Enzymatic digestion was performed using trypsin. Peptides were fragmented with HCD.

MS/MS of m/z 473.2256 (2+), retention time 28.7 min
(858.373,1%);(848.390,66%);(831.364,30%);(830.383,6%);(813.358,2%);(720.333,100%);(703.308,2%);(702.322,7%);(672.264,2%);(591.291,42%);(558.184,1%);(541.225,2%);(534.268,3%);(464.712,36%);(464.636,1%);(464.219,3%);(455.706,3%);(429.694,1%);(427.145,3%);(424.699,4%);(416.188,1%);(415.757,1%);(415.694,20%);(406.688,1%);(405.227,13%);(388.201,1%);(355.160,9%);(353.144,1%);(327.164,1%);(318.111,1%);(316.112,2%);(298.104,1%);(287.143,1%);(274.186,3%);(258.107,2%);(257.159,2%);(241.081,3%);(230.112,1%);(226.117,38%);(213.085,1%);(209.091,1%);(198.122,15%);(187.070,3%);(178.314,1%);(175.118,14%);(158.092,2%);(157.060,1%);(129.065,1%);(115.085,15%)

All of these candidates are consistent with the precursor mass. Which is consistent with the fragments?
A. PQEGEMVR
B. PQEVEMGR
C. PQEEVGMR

A, PQEGEMVR.

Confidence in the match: 99%
Labelled peaks: 175.118 is y1 | 274.186 is y2 | 405.227 is y3 | 534.268 is y4 | 591.291 is y5 | 720.333 is y6 | 848.390 is y7 | 424.699 is y7^2 | 226.117 is b2 | 355.160 is b3 | 541.225 is b5 | 672.264 is b6 | 158.092 is y1-NH3 | 257.159 is y2-NH3 | 388.201 is y3-NH3 | 287.143 is y5-H2O^2 | 702.322 is y6-H2O | 703.308 is y6-NH3 | 830.383 is y7-H2O | 831.364 is y7-NH3 | 415.694 is y7-H2O^2 | 416.188 is y7-NH3^2 | 209.091 is b2-NH3 | 198.122 is a2 | 327.164 is a3 | 464.219 is precursor-H2O^2 | 464.712 is precursor-NH3^2 | 187.070 is internal EG | 230.112 is internal QE-CO | 258.107 is internal QE | 298.104 is internal EGE-H2O | 316.112 is internal EGE | 318.111 is internal GEM